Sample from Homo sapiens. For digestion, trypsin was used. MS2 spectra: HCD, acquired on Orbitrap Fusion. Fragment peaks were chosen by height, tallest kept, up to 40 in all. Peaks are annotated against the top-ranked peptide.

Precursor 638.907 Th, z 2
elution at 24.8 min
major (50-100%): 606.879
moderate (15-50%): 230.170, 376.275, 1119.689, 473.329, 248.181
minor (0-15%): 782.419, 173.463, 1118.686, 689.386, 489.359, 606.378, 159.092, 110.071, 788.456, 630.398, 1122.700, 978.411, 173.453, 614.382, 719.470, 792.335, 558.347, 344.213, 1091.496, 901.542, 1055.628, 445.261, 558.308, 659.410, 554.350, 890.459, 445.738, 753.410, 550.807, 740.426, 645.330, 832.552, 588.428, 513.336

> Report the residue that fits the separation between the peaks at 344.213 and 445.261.
That is a gap of 101.048, so it matches threonine (T) (residue mass 101.048).

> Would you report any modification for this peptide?
Yes, the peptide bears a TMT 6/10/11-plex tag on the N-terminus and a TMT 6/10/11-plex tag on K7.

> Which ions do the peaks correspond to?
y1 (376.275); y2 (489.359); y3 (588.428); y4 (719.470); y5 (832.552); b1 (344.213); b2 (445.261); b3 (558.347); b4 (689.386); b5 (788.456); b6 (901.542); prec-NH3^2 (630.398); whole tag (230.170)

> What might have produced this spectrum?
[TMT6plex]-NTLMVIK[TMT6plex], probability 99%

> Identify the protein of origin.
tRNA (32-2'-O)-methyltransferase regulator THADA (THADA, Q6YHU6), residues 888 to 894.

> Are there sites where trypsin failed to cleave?
No site was missed.